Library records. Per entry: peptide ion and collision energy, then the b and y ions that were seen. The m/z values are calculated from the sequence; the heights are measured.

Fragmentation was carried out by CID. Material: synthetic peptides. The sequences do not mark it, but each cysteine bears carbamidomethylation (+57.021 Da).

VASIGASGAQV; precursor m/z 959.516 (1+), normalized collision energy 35
(317.182, 1) = y3
(371.229, 1) = b4
(374.203, 1) = y4
(428.250, 1) = b5
(461.235, 16) = y5
(499.287, 7) = b6
(532.273, 11) = y6
(586.320, 8) = b7
(589.294, 45) = y7
(643.341, 10) = b8
(702.378, 27) = y8
(714.378, 35) = b9
(789.410, 55) = y9
(842.437, 100) = b10
(860.447, 7) = y10

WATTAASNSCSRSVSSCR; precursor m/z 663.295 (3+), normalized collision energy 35
(255.110, 1) = y4++
(258.124, 7) = b2
(304.645, 1) = y5++
(335.150, 1) = y2
(348.161, 1) = y6++
(359.171, 5) = b3
(422.182, 2) = y3
(426.211, 2) = y7++
(460.219, 1) = b4
(469.727, 2) = y8++
(509.214, 12) = y4
(531.256, 5) = b5
(549.743, 4) = y9++
(593.259, 6) = y10++
(602.293, 3) = b6
(608.282, 2) = y5
(647.286, 2) = b12++
(650.280, 9) = y11++
(689.325, 1) = b7
(690.802, 1) = b13++
(693.796, 29) = y12++
(695.314, 2) = y6
(729.315, 62) = y13++
(740.336, 4) = b14++
(764.833, 35) = y14++
(783.852, 1) = b15++
(803.368, 1) = b8
(815.357, 36) = y15++
(827.368, 1) = b16++
(851.415, 1) = y7
(865.881, 100) = y16++
(890.400, 1) = b9
(901.399, 13) = y17++
(907.383, 1) = b17++
(938.447, 1) = y8
(1050.431, 1) = b10
(1137.463, 1) = b11
(1293.564, 1) = b12
(1380.596, 1) = b13

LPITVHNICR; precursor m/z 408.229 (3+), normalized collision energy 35
(168.078, 1) = y2++
(175.119, 1) = y1
(211.144, 6) = b2
(224.620, 1) = y3++
(281.642, 1) = y4++
(324.228, 1) = b3
(331.205, 3) = b6++
(335.150, 2) = y2
(350.171, 3) = y5++
(388.227, 3) = b7++
(399.706, 3) = y6++
(425.276, 1) = b4
(444.769, 1) = b8++
(448.234, 2) = y3
(450.229, 15) = y7++
(506.771, 65) = y8++
(524.344, 1) = b5
(555.298, 100) = y9++
(562.277, 5) = y4
(661.403, 1) = b6
(699.336, 2) = y5
(775.446, 1) = b7
(798.404, 1) = y6
(888.530, 1) = b8
(899.452, 1) = y7
(1012.536, 1) = y8